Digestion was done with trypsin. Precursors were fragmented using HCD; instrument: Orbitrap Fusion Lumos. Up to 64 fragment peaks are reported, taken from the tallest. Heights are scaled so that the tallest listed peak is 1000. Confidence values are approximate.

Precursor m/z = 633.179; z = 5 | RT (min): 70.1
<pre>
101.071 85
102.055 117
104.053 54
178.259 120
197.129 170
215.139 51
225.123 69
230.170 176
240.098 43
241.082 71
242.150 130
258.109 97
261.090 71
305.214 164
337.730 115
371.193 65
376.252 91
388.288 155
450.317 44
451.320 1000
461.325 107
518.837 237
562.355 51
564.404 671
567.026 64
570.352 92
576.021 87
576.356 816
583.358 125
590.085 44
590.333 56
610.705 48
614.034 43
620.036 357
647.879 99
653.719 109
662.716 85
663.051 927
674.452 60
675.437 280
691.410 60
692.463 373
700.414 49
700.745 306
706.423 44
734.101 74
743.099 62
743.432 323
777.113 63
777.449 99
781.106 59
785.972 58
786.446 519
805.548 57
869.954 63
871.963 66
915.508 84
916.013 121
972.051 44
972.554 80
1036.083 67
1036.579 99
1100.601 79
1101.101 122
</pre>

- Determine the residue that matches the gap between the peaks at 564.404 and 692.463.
  The spacing of 128.059 matches glutamine (Q), whose residue mass is 128.059.

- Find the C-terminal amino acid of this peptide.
  K, that is, lysine.

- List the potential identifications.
  [+304.2071]-ALK[+304.2071]DEEK[+304.2071]MELQEIQLK[+304.2071] (confidence 99%)

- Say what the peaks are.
  101.071 immonium Q; 102.055 immonium E; 104.053 immonium M; 240.098 internal QE-H2O; 242.150 internal LQ; 258.109 internal QE; 261.090 internal ME; 305.214 tag ion; 371.193 internal ELQ; 376.252 b1; 451.320 y1; 461.325 b3++; 518.837 b4++; 562.355 internal EK[+304.2071]; 564.404 y2; 576.356 b7+++; 583.358 b5++; 620.036 b8+++; 647.879 b6++; 663.051 b9+++; 674.452 y3-H2O; 675.437 y3-NH3; 692.463 y3; 700.745 b10+++; 743.432 b11+++; 786.446 b12+++; 805.548 y4

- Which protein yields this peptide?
  Tropomyosin alpha-3 chain (Tpm3, P21107), residues 135 to 150; number of other genes with the same peptide: 1.

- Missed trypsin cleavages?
  2 altogether: after K3 and K7.

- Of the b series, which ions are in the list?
  b1, b3, b4, b5, b6, b7, b8, b9, b10, b11 and b12.

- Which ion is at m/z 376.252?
  Assignment for m/z 376.252: b1, i.e. the first residue (A), charge 1+.